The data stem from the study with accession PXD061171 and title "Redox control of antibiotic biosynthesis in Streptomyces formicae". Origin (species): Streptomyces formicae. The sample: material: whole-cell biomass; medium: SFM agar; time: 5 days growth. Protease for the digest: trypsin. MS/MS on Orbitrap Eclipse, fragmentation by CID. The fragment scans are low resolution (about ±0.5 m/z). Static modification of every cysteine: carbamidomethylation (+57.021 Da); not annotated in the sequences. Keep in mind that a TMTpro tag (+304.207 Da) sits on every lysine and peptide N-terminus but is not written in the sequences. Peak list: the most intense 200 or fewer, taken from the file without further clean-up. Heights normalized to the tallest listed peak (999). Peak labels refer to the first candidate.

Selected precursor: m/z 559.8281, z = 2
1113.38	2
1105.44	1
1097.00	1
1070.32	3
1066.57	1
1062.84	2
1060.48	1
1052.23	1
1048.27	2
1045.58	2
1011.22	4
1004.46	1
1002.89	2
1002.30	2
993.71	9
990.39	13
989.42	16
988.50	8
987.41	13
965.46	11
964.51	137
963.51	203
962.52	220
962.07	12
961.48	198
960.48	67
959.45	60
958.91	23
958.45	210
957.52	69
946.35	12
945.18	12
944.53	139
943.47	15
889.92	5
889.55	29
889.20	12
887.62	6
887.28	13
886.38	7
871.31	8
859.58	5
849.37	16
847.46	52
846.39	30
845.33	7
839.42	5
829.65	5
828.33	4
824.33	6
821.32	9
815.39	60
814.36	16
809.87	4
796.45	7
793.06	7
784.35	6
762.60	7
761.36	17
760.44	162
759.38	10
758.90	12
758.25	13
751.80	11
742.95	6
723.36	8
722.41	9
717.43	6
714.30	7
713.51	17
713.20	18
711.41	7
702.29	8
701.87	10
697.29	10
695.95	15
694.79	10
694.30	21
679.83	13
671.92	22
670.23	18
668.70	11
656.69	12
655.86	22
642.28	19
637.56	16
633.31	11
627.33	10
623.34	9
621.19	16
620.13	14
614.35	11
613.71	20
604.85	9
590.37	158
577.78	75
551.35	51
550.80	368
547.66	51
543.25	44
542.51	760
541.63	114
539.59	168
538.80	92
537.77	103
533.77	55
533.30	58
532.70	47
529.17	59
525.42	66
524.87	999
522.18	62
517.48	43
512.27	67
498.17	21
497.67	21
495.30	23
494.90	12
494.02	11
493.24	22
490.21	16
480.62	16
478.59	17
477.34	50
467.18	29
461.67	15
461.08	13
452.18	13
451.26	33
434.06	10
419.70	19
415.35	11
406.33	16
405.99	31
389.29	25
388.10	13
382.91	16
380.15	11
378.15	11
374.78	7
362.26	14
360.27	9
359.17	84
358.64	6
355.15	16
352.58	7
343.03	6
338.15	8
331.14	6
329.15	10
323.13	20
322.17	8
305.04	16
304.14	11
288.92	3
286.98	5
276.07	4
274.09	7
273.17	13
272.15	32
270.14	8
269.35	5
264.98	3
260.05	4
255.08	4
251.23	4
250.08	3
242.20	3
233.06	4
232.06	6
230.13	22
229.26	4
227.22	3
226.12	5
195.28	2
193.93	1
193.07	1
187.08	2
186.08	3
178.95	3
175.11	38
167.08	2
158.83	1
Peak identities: y(1) (175.11), y(4) (529.17), b(2) (477.34), b(3) (590.37), b(5) (815.39), b(6) (944.53), y(4)-NH3 (512.27), precursor-H2O²⁺ (550.80)
Match: TAIPQER (uncertain); else TALPQER (uncertain)